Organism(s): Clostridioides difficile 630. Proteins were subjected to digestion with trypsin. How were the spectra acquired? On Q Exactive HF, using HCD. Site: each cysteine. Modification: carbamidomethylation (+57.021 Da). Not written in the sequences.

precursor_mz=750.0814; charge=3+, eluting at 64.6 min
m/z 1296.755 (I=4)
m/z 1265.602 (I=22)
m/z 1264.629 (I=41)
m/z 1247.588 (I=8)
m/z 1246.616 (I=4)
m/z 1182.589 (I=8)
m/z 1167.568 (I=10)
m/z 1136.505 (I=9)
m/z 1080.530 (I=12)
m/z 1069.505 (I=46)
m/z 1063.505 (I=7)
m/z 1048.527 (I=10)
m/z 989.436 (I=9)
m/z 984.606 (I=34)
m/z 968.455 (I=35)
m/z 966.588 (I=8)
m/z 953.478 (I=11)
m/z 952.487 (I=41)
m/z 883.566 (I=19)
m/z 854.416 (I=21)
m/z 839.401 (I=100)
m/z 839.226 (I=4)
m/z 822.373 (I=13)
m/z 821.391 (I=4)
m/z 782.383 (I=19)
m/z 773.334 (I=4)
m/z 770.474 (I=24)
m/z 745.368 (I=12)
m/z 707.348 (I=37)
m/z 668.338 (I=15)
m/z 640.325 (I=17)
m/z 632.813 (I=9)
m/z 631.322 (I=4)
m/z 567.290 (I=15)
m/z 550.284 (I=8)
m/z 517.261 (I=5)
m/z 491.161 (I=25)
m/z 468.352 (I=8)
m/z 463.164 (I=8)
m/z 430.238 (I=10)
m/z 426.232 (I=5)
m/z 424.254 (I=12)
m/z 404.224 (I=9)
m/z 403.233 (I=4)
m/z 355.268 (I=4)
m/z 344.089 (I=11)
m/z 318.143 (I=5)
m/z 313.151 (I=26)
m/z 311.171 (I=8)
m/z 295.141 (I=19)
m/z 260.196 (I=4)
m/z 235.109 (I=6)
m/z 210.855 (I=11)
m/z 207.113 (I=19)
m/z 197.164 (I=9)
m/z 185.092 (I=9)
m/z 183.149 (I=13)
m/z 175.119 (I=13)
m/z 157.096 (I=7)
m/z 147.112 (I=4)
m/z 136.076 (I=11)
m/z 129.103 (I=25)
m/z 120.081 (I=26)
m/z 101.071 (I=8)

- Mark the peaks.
  m/z 175.119: y1 +R
m/z 404.224: y3 +TQ
m/z 567.290: y4 +Y
m/z 668.338: y5 +T
m/z 782.383: y6 +N
m/z 839.401: y7 +G
m/z 952.487: y8 +I
m/z 1080.530: y9 +Q
m/z 1167.568: y10 +S
m/z 1264.629: y11 +P
m/z 632.813: y11++
m/z 355.268: b3 +KII
m/z 468.352: b4 +I
m/z 770.474: b7 +STN
m/z 883.566: b8 +L
m/z 984.606: b9 +T
m/z 1296.755: b12 +PSQ
m/z 821.391: y7-H2O
m/z 822.373: y7-NH3
m/z 1063.505: y9-NH3
m/z 1246.616: y11-H2O
m/z 1247.588: y11-NH3
m/z 966.588: b9-H2O
m/z 157.096: internal PS-CO
m/z 185.092: internal PS
m/z 295.141: internal PSQ-H2O
m/z 313.151: internal PSQ
m/z 426.232: internal NLTP
m/z 101.071: imm(Q)
m/z 136.076: imm(Y)

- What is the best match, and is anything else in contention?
  KIIISTNLTPSQIGNTYTQR
Est. probability: 0.99

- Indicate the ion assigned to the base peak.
  The ion observed at m/z 839.401 is y7. It represents the last 7 residues (GNTYTQR), charge 1+.